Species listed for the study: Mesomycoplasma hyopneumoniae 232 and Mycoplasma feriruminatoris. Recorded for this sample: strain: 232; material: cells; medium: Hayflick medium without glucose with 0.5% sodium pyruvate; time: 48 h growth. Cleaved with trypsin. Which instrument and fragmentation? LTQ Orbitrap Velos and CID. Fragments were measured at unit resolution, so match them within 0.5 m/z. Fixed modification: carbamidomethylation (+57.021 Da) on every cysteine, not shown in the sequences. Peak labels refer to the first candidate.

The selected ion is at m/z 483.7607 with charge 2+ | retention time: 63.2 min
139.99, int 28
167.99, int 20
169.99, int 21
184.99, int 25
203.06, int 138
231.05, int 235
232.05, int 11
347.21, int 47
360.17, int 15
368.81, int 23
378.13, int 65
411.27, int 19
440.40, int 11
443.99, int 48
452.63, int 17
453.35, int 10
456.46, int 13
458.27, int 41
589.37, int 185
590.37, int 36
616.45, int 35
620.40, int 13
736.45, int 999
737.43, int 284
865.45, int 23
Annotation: {"y3 +SIK": 347.21, "y5 +LE": 589.37, "y6 +F": 736.45, "y6^2": 368.81, "y7 +E": 865.45, "b2 +TE": 231.05, "b3 +F": 378.13, "y4-H2O": 458.27, "b3-H2O": 360.17, "a2": 203.06, "y5 13C": 590.37, "y6 13C": 737.43}
Ranked matches:
1. TEFLESIK, probability 99%
Elemental formula: C44H71N9O15; Error: -0.1 ppm; Explained intensity: 89%; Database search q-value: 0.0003; Species: Mesomycoplasma hyopneumoniae; Stretches of unproven order: L4-E5, S6-K8